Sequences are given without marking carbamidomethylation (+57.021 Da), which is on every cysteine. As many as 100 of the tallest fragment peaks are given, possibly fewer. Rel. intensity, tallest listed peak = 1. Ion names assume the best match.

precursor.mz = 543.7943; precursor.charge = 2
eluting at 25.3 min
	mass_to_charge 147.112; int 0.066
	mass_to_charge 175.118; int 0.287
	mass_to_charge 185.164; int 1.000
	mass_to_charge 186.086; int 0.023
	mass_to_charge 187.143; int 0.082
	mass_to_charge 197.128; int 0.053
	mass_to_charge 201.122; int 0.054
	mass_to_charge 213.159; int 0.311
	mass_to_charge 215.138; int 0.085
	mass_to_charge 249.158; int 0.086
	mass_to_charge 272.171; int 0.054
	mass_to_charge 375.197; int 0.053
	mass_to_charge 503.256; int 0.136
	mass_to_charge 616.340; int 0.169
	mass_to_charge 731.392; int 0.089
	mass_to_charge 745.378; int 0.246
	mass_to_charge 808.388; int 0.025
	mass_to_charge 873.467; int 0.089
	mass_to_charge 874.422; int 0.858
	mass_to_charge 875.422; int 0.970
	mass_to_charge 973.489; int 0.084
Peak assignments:
y1 +R 175.118
y3 +AE 375.197
y4 +Q 503.256
y5 +L 616.340
y6 +E 745.378
y7 +E 874.422
y8 +V 973.489
b2 +LV 213.159
a2 185.164
Candidate peptides:
#1 LVEELQAER - 0.99
Calculated mass: 1085.5717 Da
Cleavages seen: 7 of 8
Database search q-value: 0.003

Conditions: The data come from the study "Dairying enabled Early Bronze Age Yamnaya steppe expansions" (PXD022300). The digest was prepared with trypsin. The instrument was Q Exactive HF.